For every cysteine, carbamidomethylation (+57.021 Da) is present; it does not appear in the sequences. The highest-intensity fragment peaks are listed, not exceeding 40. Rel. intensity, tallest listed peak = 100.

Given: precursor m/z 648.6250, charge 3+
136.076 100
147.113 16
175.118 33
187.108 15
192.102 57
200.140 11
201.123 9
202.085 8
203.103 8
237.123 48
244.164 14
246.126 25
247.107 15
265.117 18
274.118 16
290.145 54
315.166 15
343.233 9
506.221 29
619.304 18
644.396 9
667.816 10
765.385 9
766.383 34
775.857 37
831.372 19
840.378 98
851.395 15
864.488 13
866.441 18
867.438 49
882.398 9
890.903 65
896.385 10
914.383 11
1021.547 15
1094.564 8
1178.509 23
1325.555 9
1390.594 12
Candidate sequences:
- YTESERPAEDFITDDR, probability 0.99
Calculated mass: 1942.8545 Da | Precursor error: -0.7 ppm | Share of listed intensity explained: 57% | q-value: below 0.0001 | Protein match: Uncharacterized protein (A0A7M7LJE6) | Protein positions: 1041-1056
Assignments: {"imm(Y)": 136.076, "y1": 175.118, "a2": 237.123, "b2-H2O": 247.107, "b2": 265.117, "y2": 290.145, "y4": 506.221, "y5": 619.304, "y11²⁺": 667.816, "y13²⁺": 775.857, "y14-H2O²⁺": 831.372, "y14²⁺": 840.378, "y15-NH3²⁺": 882.398, "y15²⁺": 890.903, "b11": 1325.555}

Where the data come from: Origin (species): Nasonia vitripennis. The protease here was trypsin. MS used: Q Exactive HF.